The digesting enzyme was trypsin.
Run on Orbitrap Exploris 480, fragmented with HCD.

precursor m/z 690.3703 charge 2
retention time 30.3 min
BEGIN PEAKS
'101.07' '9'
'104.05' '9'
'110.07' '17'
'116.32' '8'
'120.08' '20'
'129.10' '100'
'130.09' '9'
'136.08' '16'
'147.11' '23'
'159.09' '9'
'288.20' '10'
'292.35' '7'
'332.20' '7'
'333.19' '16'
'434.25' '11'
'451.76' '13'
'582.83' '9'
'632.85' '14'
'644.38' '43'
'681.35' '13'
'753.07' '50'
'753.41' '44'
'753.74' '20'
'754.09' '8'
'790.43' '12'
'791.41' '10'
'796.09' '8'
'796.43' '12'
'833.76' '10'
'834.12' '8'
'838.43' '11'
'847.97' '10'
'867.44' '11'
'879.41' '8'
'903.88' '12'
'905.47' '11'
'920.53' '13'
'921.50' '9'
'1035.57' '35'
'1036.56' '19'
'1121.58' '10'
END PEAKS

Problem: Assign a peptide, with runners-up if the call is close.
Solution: DTKDYLPLTWK, 99%

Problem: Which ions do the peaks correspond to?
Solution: 147.11 -> y1 | 333.19 -> y2 | 434.25 -> y3 | 644.38 -> y5 | 920.53 -> y7 | 1035.57 -> y8 | 632.85 -> y10^2 | 129.10 -> y1-18 | 130.09 -> y1-17 | 451.76 -> y7-18^2 | 136.08 -> immonium Y | 159.09 -> immonium W

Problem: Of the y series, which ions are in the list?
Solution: y1, y2, y3, y5, y7, y8 and y10.